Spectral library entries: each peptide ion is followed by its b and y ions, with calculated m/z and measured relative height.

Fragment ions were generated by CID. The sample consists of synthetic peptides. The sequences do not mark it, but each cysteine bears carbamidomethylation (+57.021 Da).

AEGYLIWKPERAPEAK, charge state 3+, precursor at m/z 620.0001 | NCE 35
201.0870 5 b2
218.1499 11 y2
258.1085 2 b3
421.1718 3 b4
449.2431 6 y8++
513.2905 9 y9++
515.2824 1 y5
529.7871 1 b9++
534.2559 5 b5
594.3084 3 b10++
606.3302 22 y10++
647.3399 4 b6
662.8723 26 y11++
671.3835 1 y6
672.3589 1 b11++
707.8775 1 b12++
719.4142 33 y12++
756.4039 3 b13++
800.9459 10 y13++
820.9252 100 b14++
829.4567 94 y14++
833.4192 3 b7
856.4437 5 b15++
893.9780 6 y15++
897.4789 6 y8
961.5142 1 b8

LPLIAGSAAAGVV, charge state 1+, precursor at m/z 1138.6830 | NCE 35
508.3493 2 b5
565.3708 1 b6
702.3781 1 y9
723.4399 5 b8
794.4771 9 b9
815.4622 1 y10
865.5142 21 b10
922.5356 15 b11
1021.6041 100 b12

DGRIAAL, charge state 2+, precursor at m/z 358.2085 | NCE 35
132.1019 33 y1
203.1390 28 y2
274.1761 4 y3
292.6612 16 b6++
329.1568 6 b3
387.2602 4 y4
442.2408 9 b4
513.2780 45 b5
543.3613 1 y5
584.3151 100 b6

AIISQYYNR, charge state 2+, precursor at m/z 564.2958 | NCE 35
175.1190 2 y1
185.1284 17 b2
289.1619 13 y2
298.2125 22 b3
372.1772 4 y5++
385.2445 11 b4
415.6932 2 y6++
452.2252 30 y3
472.2352 100 y7++
513.3031 13 b5
528.7773 3 y8++
615.2885 49 y4
676.3665 16 b6
743.3471 26 y5
830.3792 88 y6
839.4298 7 b7
943.4632 52 y7
953.4727 4 b8

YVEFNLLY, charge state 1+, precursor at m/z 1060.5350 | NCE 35
392.1816 3 b3
539.2500 7 b4
653.2930 13 b5
669.3607 5 y5
766.3770 69 b6
798.4033 7 y6
879.4611 100 b7
897.4716 4 y7

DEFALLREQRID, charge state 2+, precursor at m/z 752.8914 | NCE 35
245.0768 1 b2
392.1452 4 b3
463.1823 4 b4
521.8038 1 y8++
531.2885 19 y4
557.3224 2 y9++
576.2664 2 b5
629.8306 54 b10++
630.8566 42 y10++
660.3311 4 y5
686.3726 31 b11++
689.3505 2 b6
695.3779 100 y11++
845.4516 4 b7
974.4942 21 b8
1102.5527 3 b9

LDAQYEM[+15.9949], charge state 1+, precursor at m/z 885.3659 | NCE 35
295.0958 7 y2
300.1554 3 b3
428.2140 15 b4
458.1591 66 y3
586.2177 20 y4
591.2773 68 b5
657.2549 37 y5
720.3199 100 b6
772.2818 3 y6

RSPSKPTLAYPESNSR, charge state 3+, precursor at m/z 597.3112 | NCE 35
244.1404 3 b2
345.1643 13 y6++
377.7140 1 b7++
426.6960 5 y7++
428.2252 5 b4
434.2560 6 b8++
463.2259 8 y4
469.7745 9 b9++
518.7565 2 y9++
551.3062 30 b10++
556.3202 14 b5
592.2686 3 y5
617.8068 3 y11++
664.3539 3 b12++
689.3213 100 y6
817.4127 2 y15++
852.3846 24 y7
867.5047 1 b8
923.4218 16 y8
938.5418 3 b9
1036.5059 3 y9
1101.6051 5 b10

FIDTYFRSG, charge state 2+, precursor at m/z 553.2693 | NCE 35
233.6241 33 y4++
261.1598 21 b2
319.1725 7 y3
376.1867 12 b3
423.1931 2 y7++
466.2408 41 y4
472.2372 5 b7++
477.2344 10 b4
479.7351 4 y8++
515.7533 10 b8++
629.3042 19 y5
640.2977 16 b5
730.3519 19 y6
787.3661 4 b6
845.3788 100 y7
943.4672 9 b7
958.4629 2 y8

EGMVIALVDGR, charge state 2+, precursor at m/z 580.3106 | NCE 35
175.1190 4 y1
187.0713 4 b2
232.1404 11 y2
318.1118 18 b3
347.1674 44 y3
372.2242 4 y7++
417.1802 22 b4
421.7584 2 y8++
446.2358 72 y4
487.2786 6 y9++
530.2643 33 b5
559.3198 53 y5
601.3014 15 b6
630.3569 100 y6
714.3855 24 b7
743.4410 82 y7
813.4539 19 b8
842.5094 29 y8
928.4808 6 b9
973.5499 2 y9
985.5023 7 b10
1030.5714 2 y10